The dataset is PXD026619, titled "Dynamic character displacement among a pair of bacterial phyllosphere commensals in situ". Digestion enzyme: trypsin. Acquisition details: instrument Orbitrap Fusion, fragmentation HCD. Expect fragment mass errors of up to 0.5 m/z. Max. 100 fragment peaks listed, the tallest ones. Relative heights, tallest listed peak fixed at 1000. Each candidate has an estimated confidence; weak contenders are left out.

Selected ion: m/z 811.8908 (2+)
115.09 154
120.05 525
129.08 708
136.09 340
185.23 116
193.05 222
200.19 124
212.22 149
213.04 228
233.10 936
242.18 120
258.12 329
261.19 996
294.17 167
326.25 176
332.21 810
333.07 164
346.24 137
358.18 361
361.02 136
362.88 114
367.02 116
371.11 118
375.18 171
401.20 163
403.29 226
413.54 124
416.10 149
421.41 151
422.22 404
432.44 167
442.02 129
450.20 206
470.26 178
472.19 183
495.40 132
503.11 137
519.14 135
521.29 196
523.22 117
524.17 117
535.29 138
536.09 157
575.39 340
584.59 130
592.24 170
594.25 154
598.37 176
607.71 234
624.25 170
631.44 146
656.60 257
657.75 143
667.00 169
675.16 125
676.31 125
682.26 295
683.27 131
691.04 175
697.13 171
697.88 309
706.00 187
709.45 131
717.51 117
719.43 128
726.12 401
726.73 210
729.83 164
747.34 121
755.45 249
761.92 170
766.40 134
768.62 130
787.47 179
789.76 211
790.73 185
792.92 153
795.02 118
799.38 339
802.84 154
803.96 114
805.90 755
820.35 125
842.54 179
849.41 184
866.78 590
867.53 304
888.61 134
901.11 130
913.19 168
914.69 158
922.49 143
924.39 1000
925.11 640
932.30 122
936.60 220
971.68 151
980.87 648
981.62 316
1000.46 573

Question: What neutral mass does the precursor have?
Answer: 1621.767 Da [(m/z − 1.00728) × 2].

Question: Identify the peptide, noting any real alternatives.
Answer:
  LFAAGYSAC(cam)FLGAM(ox)K [secure, 99%]

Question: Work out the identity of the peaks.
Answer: 261.19 (b2), 233.10 (a2), 332.21 (b3), 129.08 (y1-18), 1000.46 (y9), 120.05 (Imm-F), 422.22 (y4), 136.09 (Imm-Y), 403.29 (b4), 842.54 (y7), 294.17 (y2), 802.84 (precursor-18^2), 535.29 (y5)

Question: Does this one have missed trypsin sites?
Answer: Missed sites: 0.

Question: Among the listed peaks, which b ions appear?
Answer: b2, b3 and b4.

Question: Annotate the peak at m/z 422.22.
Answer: m/z 422.22 is y4: the last 4 residues (GAMK), charge 1+.

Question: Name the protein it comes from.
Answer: Organic hydroperoxide resistance protein (HKX05_00075, A0A147HX37, Sphingomonas sanguinis), residues 51 to 65 (shared; other genes: 2).